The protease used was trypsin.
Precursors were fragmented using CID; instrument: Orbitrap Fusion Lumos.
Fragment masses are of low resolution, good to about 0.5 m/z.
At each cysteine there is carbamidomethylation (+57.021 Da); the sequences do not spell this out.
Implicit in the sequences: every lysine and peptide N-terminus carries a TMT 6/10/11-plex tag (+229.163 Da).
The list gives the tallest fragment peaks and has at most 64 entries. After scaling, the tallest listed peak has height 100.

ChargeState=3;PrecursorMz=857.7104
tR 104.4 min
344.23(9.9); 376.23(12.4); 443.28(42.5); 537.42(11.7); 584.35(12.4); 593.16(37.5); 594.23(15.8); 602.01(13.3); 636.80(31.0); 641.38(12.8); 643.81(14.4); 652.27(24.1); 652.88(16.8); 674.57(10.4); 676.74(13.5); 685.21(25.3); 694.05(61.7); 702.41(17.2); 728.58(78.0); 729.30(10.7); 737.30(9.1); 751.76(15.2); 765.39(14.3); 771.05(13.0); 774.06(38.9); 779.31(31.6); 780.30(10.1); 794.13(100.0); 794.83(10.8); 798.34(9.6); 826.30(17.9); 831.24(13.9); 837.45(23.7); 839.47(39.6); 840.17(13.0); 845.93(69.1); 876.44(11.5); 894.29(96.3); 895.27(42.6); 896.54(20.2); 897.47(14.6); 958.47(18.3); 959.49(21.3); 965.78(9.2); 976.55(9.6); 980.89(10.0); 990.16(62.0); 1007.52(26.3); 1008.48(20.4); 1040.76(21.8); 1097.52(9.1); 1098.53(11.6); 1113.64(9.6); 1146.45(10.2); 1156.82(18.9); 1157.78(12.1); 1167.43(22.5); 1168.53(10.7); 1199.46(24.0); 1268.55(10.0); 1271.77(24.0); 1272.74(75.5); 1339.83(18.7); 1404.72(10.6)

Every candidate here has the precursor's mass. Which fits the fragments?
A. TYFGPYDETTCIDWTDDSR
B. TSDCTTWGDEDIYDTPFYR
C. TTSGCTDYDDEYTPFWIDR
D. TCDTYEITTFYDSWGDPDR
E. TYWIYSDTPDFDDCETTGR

Answer: A
Series b and y, matched ions: 12 for A, 4 for B, 3 for C, 1 for D and 0 for E.

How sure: 99%
Interpreted peaks: 584.35 is y(9)++; 593.16 is y(5); 594.23 is y(5) M+1; 641.38 is b(3); 652.27 is b(9)++; 685.21 is y(11)++; 694.05 is b(10)-H2O++; 774.06 is b(11)-H2O++; 779.31 is y(6); 780.30 is y(6) M+1; 839.47 is b(12)++; 894.29 is y(7); 895.27 is y(7) M+1; 958.47 is b(6); 965.78 is y(16)++; 980.89 is b(14)-H2O++; 990.16 is b(14)++; 1007.52 is y(8); 1008.48 is y(8) M+1; 1040.76 is b(15)++; 1146.45 is b(17)-H2O++; 1167.43 is y(9); 1168.53 is y(9) M+1; 1199.46 is b(18)++; 1268.55 is y(10); 1404.72 is b(10)